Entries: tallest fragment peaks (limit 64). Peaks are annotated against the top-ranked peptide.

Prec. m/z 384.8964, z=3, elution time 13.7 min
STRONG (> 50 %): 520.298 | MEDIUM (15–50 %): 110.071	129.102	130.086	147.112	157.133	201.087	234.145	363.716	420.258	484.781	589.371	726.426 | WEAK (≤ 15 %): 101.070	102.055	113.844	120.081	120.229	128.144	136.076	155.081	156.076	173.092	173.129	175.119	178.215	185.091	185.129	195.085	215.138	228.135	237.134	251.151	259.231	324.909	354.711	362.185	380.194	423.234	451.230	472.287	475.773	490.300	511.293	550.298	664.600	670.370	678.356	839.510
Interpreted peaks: y1 +K at 147.112, y2 +S at 234.145, y4 +QK at 490.300, y5 +V at 589.371, y6 +H at 726.426, y6(2+) at 363.716, y7 +L at 839.510, y7(2+) at 420.258, y8(2+) +E at 484.781, y9(2+) +A at 520.298, b2 +IA at 185.129, y1-H2O at 129.102, y1-NH3 at 130.086, y4-H2O at 472.287, y6-H2O(2+) at 354.711, y8-H2O(2+) at 475.773, y9-H2O(2+) at 511.293, a2 at 157.133, int AE-CO at 173.092, int AE at 201.087, int VQ at 228.135, int HV at 237.134, int LH at 251.151, int ELH-H2O at 362.185, int ELH at 380.194, int AELH at 451.230, Q immonium at 101.070, E immonium at 102.055, H immonium at 110.071
Shortlist:
1) IAELHVQKSK (99%)
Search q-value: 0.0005
Specificity: one end was not made by the enzyme

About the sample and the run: Sample conditions: run type: standard; material: synthetic tryptic peptide pool. Instrument used: Orbitrap Fusion ETD. Fragmentation used: HCD. No biological sample was used; the peptides were synthesised.